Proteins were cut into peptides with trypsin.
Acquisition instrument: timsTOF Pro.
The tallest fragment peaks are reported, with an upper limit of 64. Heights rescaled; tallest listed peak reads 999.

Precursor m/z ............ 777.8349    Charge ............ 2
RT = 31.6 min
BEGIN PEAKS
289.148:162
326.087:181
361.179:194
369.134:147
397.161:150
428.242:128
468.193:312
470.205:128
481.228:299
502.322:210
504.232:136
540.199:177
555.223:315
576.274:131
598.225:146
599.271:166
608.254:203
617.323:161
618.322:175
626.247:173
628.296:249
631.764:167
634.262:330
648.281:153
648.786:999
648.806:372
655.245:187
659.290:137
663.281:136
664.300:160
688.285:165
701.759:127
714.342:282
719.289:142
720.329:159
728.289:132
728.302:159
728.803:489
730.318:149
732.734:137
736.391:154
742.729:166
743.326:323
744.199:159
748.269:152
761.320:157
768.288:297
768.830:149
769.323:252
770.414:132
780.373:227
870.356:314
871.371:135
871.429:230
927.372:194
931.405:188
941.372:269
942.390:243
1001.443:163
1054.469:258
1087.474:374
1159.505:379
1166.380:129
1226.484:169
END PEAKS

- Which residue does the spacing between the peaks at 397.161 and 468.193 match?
  Here the gap is 71.032, a match for alanine (A) with its residue mass of 71.037.

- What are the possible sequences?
  VC(cam)HASAWDFYNGK
Assignment confidence: 99%
Other candidates: none close

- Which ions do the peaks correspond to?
  397.161 b3; 468.193 b4; 481.228 y4; 555.223 b5; 608.254 b6-H2O; 628.296 y5; 648.281 y11++; 719.289 y12-H2O++; 728.302 y12++; 743.326 y6; 768.830 precursor-H2O++; 769.323 precursor-NH3++; 927.372 b8; 1087.474 y9

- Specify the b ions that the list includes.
  b3, b4, b5 and b8.

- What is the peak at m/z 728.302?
  It is y12++ at m/z 728.302: the last 12 residues (CHASAWDFYNGK), charge 2+.

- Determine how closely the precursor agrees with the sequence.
  Computed m/z 777.8434, giving -10.9 ppm error.